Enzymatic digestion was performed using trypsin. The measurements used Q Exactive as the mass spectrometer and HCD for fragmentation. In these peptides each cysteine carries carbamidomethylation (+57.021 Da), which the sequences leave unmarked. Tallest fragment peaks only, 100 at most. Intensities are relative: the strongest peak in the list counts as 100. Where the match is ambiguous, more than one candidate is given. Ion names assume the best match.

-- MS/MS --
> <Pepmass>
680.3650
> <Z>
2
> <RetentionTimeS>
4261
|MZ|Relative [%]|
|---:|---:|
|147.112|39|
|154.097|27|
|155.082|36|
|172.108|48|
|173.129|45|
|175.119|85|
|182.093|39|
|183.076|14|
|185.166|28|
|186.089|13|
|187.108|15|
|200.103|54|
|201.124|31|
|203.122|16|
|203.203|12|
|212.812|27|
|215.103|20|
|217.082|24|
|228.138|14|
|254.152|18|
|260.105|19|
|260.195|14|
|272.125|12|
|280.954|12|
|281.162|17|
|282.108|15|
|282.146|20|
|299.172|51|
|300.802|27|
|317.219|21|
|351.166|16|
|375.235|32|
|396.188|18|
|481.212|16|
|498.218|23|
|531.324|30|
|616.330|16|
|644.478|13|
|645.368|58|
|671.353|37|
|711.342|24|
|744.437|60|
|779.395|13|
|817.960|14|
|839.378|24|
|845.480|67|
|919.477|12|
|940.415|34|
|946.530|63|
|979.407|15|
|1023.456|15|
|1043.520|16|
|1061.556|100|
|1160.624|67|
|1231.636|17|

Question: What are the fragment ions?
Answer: 175.119 (y1 +R) | 375.235 (y3 +SI) | 531.324 (y5 +GV) | 645.368 (y6 +N) | 744.437 (y7 +V) | 845.480 (y8 +T) | 946.530 (y9 +T) | 1061.556 (y10 +D) | 1160.624 (y11 +V) | 616.330 (y12++ +A) | 200.103 (b2 +QA) | 299.172 (b3 +V) | 182.093 (b2-H2O) | 183.076 (b2-NH3) | 281.162 (b3-H2O) | 282.146 (b3-NH3) | 396.188 (b4-H2O) | 498.218 (b5-NH3) | 172.108 (a2) | 671.353 (p-H2O++) | 173.129 (internal TV-CO) | 187.108 (internal VS) | 201.124 (internal TV) | 215.103 (internal VD) | 217.082 (internal DT)

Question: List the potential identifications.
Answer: QAVDTTVNGVSIR
Confidence in the match: secure

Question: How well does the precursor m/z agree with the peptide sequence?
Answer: Since the calculated m/z is 680.3650, the error works out to 0.0 ppm.

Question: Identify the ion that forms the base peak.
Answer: Ion y10 is the peak at m/z 1061.556: the last 10 residues (DTTVNGVSIR), charge 1+.